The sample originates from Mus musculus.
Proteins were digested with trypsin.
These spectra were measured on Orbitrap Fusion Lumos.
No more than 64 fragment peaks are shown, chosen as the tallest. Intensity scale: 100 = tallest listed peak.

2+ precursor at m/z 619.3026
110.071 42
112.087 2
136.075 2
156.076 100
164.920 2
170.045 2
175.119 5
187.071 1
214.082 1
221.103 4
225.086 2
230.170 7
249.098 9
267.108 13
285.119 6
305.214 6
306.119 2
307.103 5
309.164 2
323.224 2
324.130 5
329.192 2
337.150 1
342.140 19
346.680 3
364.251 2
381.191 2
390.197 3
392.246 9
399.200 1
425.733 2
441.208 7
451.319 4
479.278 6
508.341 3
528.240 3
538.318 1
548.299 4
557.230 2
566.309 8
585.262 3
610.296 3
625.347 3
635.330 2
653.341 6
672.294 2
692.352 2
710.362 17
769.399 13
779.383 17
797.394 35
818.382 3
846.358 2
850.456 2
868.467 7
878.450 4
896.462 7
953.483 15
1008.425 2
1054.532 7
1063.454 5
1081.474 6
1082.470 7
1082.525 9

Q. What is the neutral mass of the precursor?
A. 1236.591 Da, the result of (m/z minus 1.00728) times 2.

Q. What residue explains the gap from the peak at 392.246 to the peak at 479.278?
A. The distance between the peaks is 87.032, which fits the residue mass of serine (S), 87.032.

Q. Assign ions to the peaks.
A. 156.076 (y1) | 110.071 (H immonium) | 342.140 (y3) | 392.246 (b1) | 566.309 (b3) | 479.278 (b2) | 305.214 (tag ion) | 324.130 (y3-H2O) | 548.299 (b3-H2O) | 610.296 (precursor-H2O++) | 112.087 (R-NH3 immonium) | 364.251 (a1) | 187.071 (int DA) | 538.318 (a3)

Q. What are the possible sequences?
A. (tmtpro)-SSSRSSDAH (confidence 85%)

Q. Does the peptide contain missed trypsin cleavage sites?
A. It contains 1, located after R4.